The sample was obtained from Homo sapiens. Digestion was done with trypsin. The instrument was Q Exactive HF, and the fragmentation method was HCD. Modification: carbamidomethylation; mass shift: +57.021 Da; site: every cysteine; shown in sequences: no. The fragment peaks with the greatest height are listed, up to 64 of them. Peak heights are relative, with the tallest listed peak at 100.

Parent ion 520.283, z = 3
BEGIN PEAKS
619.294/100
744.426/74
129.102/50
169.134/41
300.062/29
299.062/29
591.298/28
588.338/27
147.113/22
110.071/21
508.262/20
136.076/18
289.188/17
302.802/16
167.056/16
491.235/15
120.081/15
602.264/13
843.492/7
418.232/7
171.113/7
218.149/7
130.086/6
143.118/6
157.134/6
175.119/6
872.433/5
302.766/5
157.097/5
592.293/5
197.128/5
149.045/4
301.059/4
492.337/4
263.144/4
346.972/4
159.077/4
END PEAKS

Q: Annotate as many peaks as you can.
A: 129.10 y1-H2O, 130.09 y1-NH3, 136.08 imm. Y, 143.12 int GL-CO, 147.11 y1, 157.10 int VG, 169.13 int PV-CO, 171.11 int GL, 197.13 int PV, 218.15 y2, 289.19 y3, 418.23 y4, 491.24 b4, 588.34 y6, 591.30 a5, 602.26 b5-NH3, 619.29 b5, 744.43 y8, 843.49 y9, 872.43 b8

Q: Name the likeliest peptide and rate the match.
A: YRGNQPVGVGLEAAK (confidence 0.99)

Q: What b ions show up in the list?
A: b4, b5 and b8.

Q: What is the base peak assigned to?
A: Ion b5 is the peak at m/z 619.294: the first 5 residues (YRGNQ), charge 1+.

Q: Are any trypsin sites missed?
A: missed=1; after R2.